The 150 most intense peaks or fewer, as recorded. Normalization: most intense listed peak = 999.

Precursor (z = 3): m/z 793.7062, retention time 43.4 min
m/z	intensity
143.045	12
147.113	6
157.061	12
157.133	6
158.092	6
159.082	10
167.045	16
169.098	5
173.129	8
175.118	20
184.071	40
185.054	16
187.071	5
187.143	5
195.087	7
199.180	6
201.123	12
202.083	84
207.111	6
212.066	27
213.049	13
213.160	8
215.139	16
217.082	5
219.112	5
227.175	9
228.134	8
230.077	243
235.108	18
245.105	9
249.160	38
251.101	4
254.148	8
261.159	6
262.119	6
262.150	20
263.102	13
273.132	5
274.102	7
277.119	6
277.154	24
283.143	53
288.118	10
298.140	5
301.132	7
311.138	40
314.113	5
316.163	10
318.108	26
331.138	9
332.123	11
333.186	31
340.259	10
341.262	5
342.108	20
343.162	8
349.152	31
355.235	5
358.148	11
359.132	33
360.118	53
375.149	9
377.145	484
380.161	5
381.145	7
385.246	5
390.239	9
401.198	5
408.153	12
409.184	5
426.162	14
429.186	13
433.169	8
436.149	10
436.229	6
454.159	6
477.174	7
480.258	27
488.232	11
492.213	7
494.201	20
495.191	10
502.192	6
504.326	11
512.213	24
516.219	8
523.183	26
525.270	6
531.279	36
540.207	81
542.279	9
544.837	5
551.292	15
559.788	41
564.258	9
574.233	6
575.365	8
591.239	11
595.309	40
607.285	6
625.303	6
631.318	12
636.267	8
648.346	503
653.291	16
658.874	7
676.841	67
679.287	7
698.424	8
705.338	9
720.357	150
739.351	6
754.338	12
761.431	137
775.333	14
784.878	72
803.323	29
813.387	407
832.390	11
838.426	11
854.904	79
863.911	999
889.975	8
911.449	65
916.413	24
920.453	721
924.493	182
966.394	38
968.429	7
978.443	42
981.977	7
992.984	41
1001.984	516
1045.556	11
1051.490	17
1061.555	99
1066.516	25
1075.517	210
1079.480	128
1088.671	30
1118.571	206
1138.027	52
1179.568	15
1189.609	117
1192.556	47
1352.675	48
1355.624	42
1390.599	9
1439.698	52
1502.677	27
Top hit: NDFYITGESYAGHYIPAFASR
Match confidence: 99%
Chemical formula: C110H151N27O33 | Error: +0.0 ppm | Share of listed intensity explained: 85% | Backbone bonds with an ion: 19 of 20 | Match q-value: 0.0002 | Neutral mass: 2378.097 Da | Residues the ladder does not order: N1-D2
Assignments: y1-NH3 = 158.092; int PA = 169.098; y1 = 175.118; int GE = 187.071; int IT-CO = 187.143; int GH = 195.087; a2 = 202.083; int YA-CO = 207.111; b2-H2O = 212.066; b2-NH3 = 213.049; int IT = 215.139; int ES = 217.082; int AF = 219.112; b2 = 230.077; int YA = 235.108; int YI-CO = 249.160; int SY = 251.101; y2 = 262.150; int DF = 263.102; int HY-CO = 273.132; int GES = 274.102; int YI = 277.154; int FY-CO = 283.143; int TGE = 288.118; int HY = 301.132; int FY = 311.138; y3-NH3 = 316.163; y3 = 333.186; a3 = 349.152; int GHY = 358.148; b3-H2O = 359.132; b3-NH3 = 360.118; int TGES = 375.149; b3 = 377.145; int DFY = 426.162; int YAGH = 429.186; y4 = 480.258; a4 = 512.213; b4-NH3 = 523.183; int FYIT = 525.270; y9^2+ = 531.279; b4 = 540.207; y5 = 551.292; y10^2+ = 559.788; y11^2+ = 595.309; y6-NH3 = 631.318; b5-NH3 = 636.267; y6 = 648.346; b5 = 653.291; y12^2+ = 676.841; y13^2+ = 720.357; b6 = 754.338; y7 = 761.431; y14^2+ = 784.878; y15^2+ = 813.387; y16-H2O^2+ = 854.904; y16^2+ = 863.911; y17-H2O^2+ = 911.449; y17^2+ = 920.453; y8 = 924.493; y18-H2O^2+ = 992.984; y18^2+ = 1001.984; y9 = 1061.555; y19-H2O^2+ = 1066.516; y19^2+ = 1075.517; y10 = 1118.571; y11 = 1189.609; y12 = 1352.675; y13 = 1439.698

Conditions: The sample was taken from Arabidopsis thaliana. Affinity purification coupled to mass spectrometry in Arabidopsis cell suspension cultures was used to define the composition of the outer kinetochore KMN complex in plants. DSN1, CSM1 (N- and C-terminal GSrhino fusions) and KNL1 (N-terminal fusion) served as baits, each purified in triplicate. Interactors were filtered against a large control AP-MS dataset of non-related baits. Conditions of this sample: material: cell suspension culture; extract: GSrhino affinity purification, on-bead digest. Digestion protease: trypsin. The instrument in this experiment was Q Exactive.